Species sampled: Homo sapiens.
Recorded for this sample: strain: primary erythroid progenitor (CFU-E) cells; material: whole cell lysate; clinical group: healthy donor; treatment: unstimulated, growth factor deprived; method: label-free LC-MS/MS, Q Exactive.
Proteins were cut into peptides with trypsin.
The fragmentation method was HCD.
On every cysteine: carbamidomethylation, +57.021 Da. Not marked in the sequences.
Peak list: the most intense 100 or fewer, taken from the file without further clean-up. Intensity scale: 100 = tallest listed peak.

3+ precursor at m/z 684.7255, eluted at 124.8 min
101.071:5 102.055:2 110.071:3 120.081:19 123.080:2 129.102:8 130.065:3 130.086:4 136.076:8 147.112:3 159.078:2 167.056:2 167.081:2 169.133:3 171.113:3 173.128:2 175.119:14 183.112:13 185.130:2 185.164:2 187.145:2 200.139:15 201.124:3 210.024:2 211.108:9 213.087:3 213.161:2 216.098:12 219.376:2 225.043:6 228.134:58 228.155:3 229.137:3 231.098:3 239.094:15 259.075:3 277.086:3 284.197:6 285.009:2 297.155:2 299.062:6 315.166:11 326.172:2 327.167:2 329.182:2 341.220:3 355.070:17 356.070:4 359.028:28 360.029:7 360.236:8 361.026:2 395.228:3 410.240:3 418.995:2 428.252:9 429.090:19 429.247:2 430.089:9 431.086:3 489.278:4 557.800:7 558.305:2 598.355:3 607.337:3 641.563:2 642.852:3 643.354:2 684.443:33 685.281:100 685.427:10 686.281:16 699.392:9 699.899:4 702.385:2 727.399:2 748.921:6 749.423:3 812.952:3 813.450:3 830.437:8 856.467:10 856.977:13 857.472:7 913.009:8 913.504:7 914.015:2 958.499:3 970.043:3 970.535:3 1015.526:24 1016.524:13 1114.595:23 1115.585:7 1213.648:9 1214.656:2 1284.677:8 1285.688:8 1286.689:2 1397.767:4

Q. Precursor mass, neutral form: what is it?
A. 2051.155 Da; that is (m/z − 1.00728) times 3.

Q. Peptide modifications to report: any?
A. No.

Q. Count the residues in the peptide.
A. Residues: 19.

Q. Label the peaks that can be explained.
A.
y1	175.119
y3	360.236
y4	489.278
y6	702.385
y7	830.437
y8	958.499
y9	1015.526
y10	1114.595
y10²⁺	557.800
y11	1213.648
y11²⁺	607.337
y12	1284.677
y12²⁺	642.852
y13	1397.767
y13²⁺	699.392
y14²⁺	748.921
y15²⁺	812.952
y16²⁺	856.467
y17²⁺	913.009
y18²⁺	970.043
b2	228.134
b3	341.220
b4	428.252
b2-NH3	211.108
b4-H2O	410.240
a2	200.139
int AV	171.113
int IS-CO	173.128
int IS-H2O	183.112
int VI-CO	185.164
int IS	201.124
int VI	213.161
int SQ	216.098
int VIA	284.197
int NIS-H2O	297.155
int NIS	315.166
int ISQ	329.182
Q immonium	101.071
E immonium	102.055
b2 iso1	229.137
y10²⁺ iso1	558.305
y12²⁺ iso1	643.354
y13²⁺ iso1	699.899
y14²⁺ iso1	749.423
y15²⁺ iso1	813.450
y17²⁺ iso1	913.504
y9 iso1	1016.524
y11 iso1	1214.656
y12 iso1	1285.688
y12 iso2	1286.689

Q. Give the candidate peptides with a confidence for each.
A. INISQVIAVVGQQNVEGKR
Estimated probability: 0.99
Other contenders: nothing close

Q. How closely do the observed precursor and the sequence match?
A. Calculation gives m/z 684.7235, hence an error of +2.9 ppm.

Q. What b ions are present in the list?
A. b2, b3 and b4.

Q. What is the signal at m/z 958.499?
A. The ion observed at m/z 958.499 is y8. It represents the last 8 residues (QQNVEGKR), charge 1+.